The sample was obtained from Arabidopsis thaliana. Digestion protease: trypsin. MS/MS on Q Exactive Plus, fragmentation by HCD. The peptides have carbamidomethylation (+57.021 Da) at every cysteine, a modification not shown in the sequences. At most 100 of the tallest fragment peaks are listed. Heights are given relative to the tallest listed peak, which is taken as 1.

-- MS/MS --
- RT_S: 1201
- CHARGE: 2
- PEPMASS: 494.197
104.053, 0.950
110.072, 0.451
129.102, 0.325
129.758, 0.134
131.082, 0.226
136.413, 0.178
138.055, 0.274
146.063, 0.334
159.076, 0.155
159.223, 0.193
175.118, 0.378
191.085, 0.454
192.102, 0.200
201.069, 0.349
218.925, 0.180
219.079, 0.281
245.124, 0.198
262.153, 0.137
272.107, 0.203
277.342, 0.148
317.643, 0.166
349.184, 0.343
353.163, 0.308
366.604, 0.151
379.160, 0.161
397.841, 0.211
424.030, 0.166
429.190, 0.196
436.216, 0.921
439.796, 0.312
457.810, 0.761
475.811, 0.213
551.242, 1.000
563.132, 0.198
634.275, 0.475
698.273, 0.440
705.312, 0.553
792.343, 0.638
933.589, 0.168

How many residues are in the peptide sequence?
Number of residues: 9.

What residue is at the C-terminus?
R, that is, arginine.

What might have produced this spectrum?
MSAM[Oxidation]DSSSR
P(correct): 99%
Could also be: none

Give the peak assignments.
mz,ion
175.118,y1
262.153,y2
349.184,y3
436.216,y4
551.242,y5
698.273,y6
219.079,b2
245.124,y2-NH3
634.275,y6-CH4SO
705.312,y7-CH4SO
792.343,y8-CH4SO
201.069,b2-H2O
272.107,b3-H2O
191.085,a2
131.082,int. SA-CO
159.076,int. SA
104.053,immonium M

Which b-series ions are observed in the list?
b2.